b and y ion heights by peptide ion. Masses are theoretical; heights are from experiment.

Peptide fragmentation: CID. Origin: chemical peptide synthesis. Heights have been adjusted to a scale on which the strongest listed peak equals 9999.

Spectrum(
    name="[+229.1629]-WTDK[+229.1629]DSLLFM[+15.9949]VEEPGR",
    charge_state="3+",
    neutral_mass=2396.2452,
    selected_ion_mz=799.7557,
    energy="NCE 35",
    Mz=np.array([329.1932, 416.2495, 417.1947, 458.2358, 495.2946, 517.2972, 552.8081, 587.2784, 596.3242, 603.8130, 632.3242, 647.3290, 652.8661, 686.3468, 704.8425, 709.4082, 782.9424, 833.3822, 856.4601, 883.4714, 905.9943, 940.9849, 970.5156, 980.4506, 989.5820, 991.5087, 1035.0369, 1083.5634, 1093.5347, 1104.6090, 1112.0740, 1191.6410, 1206.6188, 1293.6508, 1304.7251, 1417.8091, 1564.8776]),
    I=np.array([3401, 600, 200, 1600, 400, 500, 9999, 1000, 1700, 100, 4099, 100, 2400, 1200, 200, 6801, 2500, 800, 1899, 2300, 1400, 400, 3501, 1000, 100, 500, 5898, 200, 500, 600, 1200, 100, 200, 1600, 200, 200, 100]),
    assignment=["y3+", "b1+", "y7++", "y4+", "b4++", "b2+", "b5++", "y5+", "b6++", "y10++", "b3+", "y11++", "b7++", "y6+", "y12++", "b8++", "b9++", "y7+", "b10++", "y13++", "b11++", "y14++", "b12++", "y8+", "b4+", "y15++", "b13++", "b14++", "y9+", "b5+", "b15++", "b6+", "y10+", "y11+", "b7+", "b8+", "b9+"]
)

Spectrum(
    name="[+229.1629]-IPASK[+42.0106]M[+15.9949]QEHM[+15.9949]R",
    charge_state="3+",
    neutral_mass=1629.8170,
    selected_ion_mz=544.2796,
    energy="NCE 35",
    Mz=np.array([175.1190, 230.1103, 322.1544, 343.2543, 358.6609, 384.7445, 432.1786, 440.3070, 458.2622, 459.2133, 511.3441, 517.2313, 522.2915, 560.7473, 586.8128, 588.2559, 596.2659, 598.3762, 644.7923, 655.3422, 716.3145, 728.8599, 768.4817, 863.3499, 915.5171]),
    I=np.array([400, 1100, 900, 1500, 200, 300, 600, 100, 700, 1600, 3601, 9999, 2700, 200, 300, 1100, 200, 1500, 1400, 2099, 1500, 1300, 1800, 600, 400]),
    assignment=["y1+", "y3++", "y2+", "b1+", "y5++", "b5++", "y6++", "b2+", "b6++", "y3+", "b3+", "y7++", "b7++", "y8++", "b8++", "y4+", "y9++", "b4+", "y10++", "b9++", "y5+", "b10++", "b5+", "y6+", "b6+"]
)

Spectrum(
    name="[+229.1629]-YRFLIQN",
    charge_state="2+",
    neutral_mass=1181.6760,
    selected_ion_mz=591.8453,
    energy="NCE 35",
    Mz=np.array([261.1194, 374.2034, 393.2336, 405.2472, 461.7892, 525.8185, 549.3347, 696.4031, 790.4570, 809.4871, 922.5712, 1050.6298]),
    I=np.array([300, 100, 200, 900, 1500, 9999, 400, 200, 200, 700, 1600, 500]),
    assignment=["y2+", "y3+", "b1+", "b4++", "b5++", "b6++", "b2+", "b3+", "y6+", "b4+", "b5+", "b6+"]
)

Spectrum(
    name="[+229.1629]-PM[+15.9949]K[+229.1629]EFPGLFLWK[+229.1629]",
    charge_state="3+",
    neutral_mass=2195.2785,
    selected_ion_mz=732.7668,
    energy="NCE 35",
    Mz=np.array([376.2757, 416.2618, 474.2584, 480.7831, 545.3365, 554.3173, 562.3550, 602.8436, 618.8707, 631.3544, 675.4391, 687.8964, 761.4306, 817.9727, 822.5075, 862.0210, 911.0123, 935.5916, 960.5588, 992.6130, 1089.6658, 1107.6273, 1236.7343, 1365.7769]),
    I=np.array([2800, 500, 100, 4399, 2700, 5800, 8700, 600, 100, 2600, 5200, 7797, 8900, 9999, 5000, 600, 1800, 1300, 300, 700, 5400, 1500, 1300, 100]),
    assignment=["y1+", "b3++", "b2+", "b4++", "y7++", "b5++", "y2+", "b6++", "y8++", "b7++", "y3+", "b8++", "b9++", "b10++", "y4+", "y10++", "b11++", "y5+", "b4+", "y6+", "y7+", "b5+", "y8+", "y9+"]
)

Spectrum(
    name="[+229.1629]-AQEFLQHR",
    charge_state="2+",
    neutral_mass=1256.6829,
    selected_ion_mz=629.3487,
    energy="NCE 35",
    Mz=np.array([277.1639, 301.2073, 312.1779, 429.2659, 440.2365, 542.2928, 553.3205, 558.3085, 700.3889, 705.3769, 818.4610, 829.4315, 946.5195, 957.4901, 1083.5785]),
    I=np.array([319, 2658, 1064, 1915, 1170, 2021, 1489, 6171, 6171, 3935, 5107, 2553, 9999, 3935, 6274]),
    assignment=["y4++", "b1+", "y2+", "b2+", "y3+", "b7++", "y4+", "b3+", "y5+", "b4+", "b5+", "y6+", "b6+", "y7+", "b7+"]
)

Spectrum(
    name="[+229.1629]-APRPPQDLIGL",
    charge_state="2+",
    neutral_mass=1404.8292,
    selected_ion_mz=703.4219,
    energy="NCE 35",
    Mz=np.array([301.2073, 302.2074, 438.7663, 496.2798, 552.8218, 553.3218, 554.3612, 609.3638, 637.8746, 852.4825, 876.5253, 991.5522, 1104.6364, 1105.6365, 1217.7203]),
    I=np.array([800, 100, 600, 9999, 2300, 800, 500, 3200, 2099, 800, 100, 300, 500, 1899, 100]),
    assignment=["b1+", "y3+", "b6++", "b7++", "b8++", "y10++", "b3+", "b9++", "b10++", "y8+", "b6+", "b7+", "b8+", "y10+", "b9+"]
)

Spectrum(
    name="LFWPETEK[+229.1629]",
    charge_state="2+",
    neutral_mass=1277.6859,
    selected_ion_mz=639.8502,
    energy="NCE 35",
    Mz=np.array([261.1598, 376.2757, 416.7343, 447.2391, 505.3183, 509.7740, 544.2918, 606.3660, 673.3344, 735.4086, 774.3821, 832.4614, 903.4247, 1018.5406]),
    I=np.array([800, 1400, 2400, 2400, 1400, 9999, 200, 700, 200, 2099, 300, 9398, 400, 300]),
    assignment=["b2+", "y1+", "y5++", "b3+", "y2+", "y6++", "b4+", "y3+", "b5+", "y4+", "b6+", "y5+", "b7+", "y6+"]
)

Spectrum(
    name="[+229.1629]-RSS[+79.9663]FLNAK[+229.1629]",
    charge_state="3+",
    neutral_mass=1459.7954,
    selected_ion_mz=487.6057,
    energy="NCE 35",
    Mz=np.array([193.6393, 237.1553, 281.1815, 320.6545, 337.7236, 376.2757, 386.2713, 394.1887, 411.2578, 447.3128, 473.3033, 494.7570, 507.7522, 543.2708, 561.3558, 640.3017, 674.4398, 787.3701, 821.5082]),
    I=np.array([500, 300, 200, 1200, 100, 3200, 300, 900, 400, 5698, 500, 1100, 7997, 2900, 9999, 100, 2400, 100, 1500]),
    assignment=["b1++", "b2++", "y3++", "b3++", "y4++", "y1+", "b1+", "b4++", "y5++", "y2+", "b2+", "y6++", "b6++", "b7++", "y3+", "b3+", "y4+", "b4+", "y5+"]
)

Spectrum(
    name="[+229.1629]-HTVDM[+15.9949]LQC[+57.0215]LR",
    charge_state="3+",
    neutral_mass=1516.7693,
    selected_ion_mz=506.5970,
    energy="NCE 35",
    Mz=np.array([175.1190, 184.1182, 234.6420, 284.1762, 288.2030, 341.6897, 345.1918, 367.2291, 415.2074, 418.7095, 448.2337, 468.2768, 471.7495, 476.2230, 525.7571, 535.7787, 567.3452, 576.2922, 615.7941, 672.3361, 682.3721, 689.3763, 829.4075, 836.4117, 942.4916, 951.4387]),
    I=np.array([1774, 161, 484, 806, 1612, 4033, 645, 1612, 9999, 968, 5966, 2903, 4194, 4677, 1129, 2903, 2580, 7094, 2419, 1451, 1612, 3225, 645, 1451, 323, 2580]),
    assignment=["y1+", "b1++", "b2++", "b3++", "y2+", "b4++", "y5++", "b1+", "b5++", "y6++", "y3+", "b2+", "b6++", "y7++", "y8++", "b7++", "b3+", "y4+", "b8++", "b9++", "b4+", "y5+", "b5+", "y6+", "b6+", "y7+"]
)

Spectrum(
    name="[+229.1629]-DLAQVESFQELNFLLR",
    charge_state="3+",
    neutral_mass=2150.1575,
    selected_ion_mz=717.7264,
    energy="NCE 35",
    Mz=np.array([288.2030, 401.2871, 458.2812, 516.7955, 529.3184, 548.3555, 590.3297, 633.8457, 657.3769, 662.3984, 698.3670, 747.9012, 756.4453, 775.4825, 885.4879, 904.5251, 972.5200, 1032.5836, 1119.5884, 1179.6521, 1247.6470, 1266.6841]),
    I=np.array([7730, 5000, 909, 909, 2727, 7730, 909, 455, 7275, 9999, 3637, 1819, 5910, 8185, 7275, 6820, 3182, 5455, 3637, 909, 909, 909]),
    assignment=["y2+", "y3+", "b2+", "y8++", "b3+", "y4+", "y9++", "y10++", "b4+", "y5+", "y11++", "y12++", "b5+", "y6+", "b6+", "y7+", "b7+", "y8+", "b8+", "y9+", "b9+", "y10+"]
)

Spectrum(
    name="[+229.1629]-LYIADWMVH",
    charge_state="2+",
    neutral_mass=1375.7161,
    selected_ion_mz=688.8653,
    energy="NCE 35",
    Mz=np.array([255.1452, 343.2543, 344.1496, 386.1856, 506.3176, 517.7418, 572.2650, 619.4017, 758.3290, 805.4657, 871.4131, 991.5450, 1034.4764, 1122.5856, 1221.6539]),
    I=np.array([1600, 800, 300, 600, 700, 900, 4399, 1500, 300, 8700, 200, 3501, 500, 4699, 9999]),
    assignment=["y2+", "b1+", "y5++", "y3+", "b2+", "y8++", "y4+", "b3+", "y6+", "b5+", "y7+", "b6+", "y8+", "b7+", "b8+"]
)

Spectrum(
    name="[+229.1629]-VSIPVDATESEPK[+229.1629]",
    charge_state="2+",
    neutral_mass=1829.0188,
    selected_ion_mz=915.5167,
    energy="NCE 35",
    Mz=np.array([329.2386, 376.2757, 416.2707, 473.3285, 529.3547, 602.3711, 626.4075, 689.4031, 725.4759, 840.5028, 919.4934, 990.5305, 1012.5876, 1105.5575, 1141.6302, 1204.6259, 1228.6622, 1301.6786, 1357.7048, 1414.7627, 1501.7947]),
    I=np.array([1500, 500, 3701, 7001, 4899, 400, 200, 1800, 800, 6098, 300, 5800, 400, 900, 1100, 300, 400, 9999, 3501, 500, 1600]),
    assignment=["b1+", "y1+", "b2+", "y2+", "b3+", "y3+", "b4+", "y4+", "b5+", "b6+", "y6+", "y7+", "b8+", "y8+", "b9+", "y9+", "b10+", "y10+", "b11+", "y11+", "y12+"]
)

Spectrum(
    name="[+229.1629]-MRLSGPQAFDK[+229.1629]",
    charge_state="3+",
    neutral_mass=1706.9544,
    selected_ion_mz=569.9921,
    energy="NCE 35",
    Mz=np.array([259.1595, 359.2176, 376.2757, 387.7283, 419.2370, 436.2547, 467.7634, 491.3027, 500.2840, 535.8026, 609.3367, 630.3959, 638.3711, 666.8502, 674.3828, 709.4082, 774.4493, 999.5607]),
    I=np.array([312, 312, 5624, 625, 625, 937, 312, 3750, 4687, 3437, 1875, 312, 3750, 9999, 312, 2812, 625, 312]),
    assignment=["b2++", "b4++", "y1+", "b5++", "y5++", "b6++", "y6++", "y2+", "b7++", "b8++", "b9++", "b3+", "y3+", "b10++", "y10++", "y4+", "b5+", "b7+"]
)

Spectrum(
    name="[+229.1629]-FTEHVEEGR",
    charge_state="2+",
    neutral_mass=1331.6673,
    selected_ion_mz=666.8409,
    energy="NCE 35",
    Mz=np.array([232.1404, 245.6164, 361.1830, 363.6801, 372.6975, 377.2386, 422.2318, 478.2863, 486.7531, 490.2256, 551.2744, 579.7851, 589.2940, 607.3289, 726.3529, 744.3878, 843.4562, 855.3955, 956.4432, 972.4988, 1101.5414, 1158.5629]),
    I=np.array([6000, 200, 5698, 500, 2500, 2900, 1200, 2600, 3601, 1400, 2600, 4399, 3000, 9999, 7900, 5000, 4599, 1899, 5698, 8900, 8300, 2700]),
    assignment=["y2+", "y4++", "y3+", "y6++", "b4++", "b1+", "b5++", "b2+", "b6++", "y4+", "b7++", "b8++", "y5+", "b3+", "y6+", "b4+", "b5+", "y7+", "y8+", "b6+", "b7+", "b8+"]
)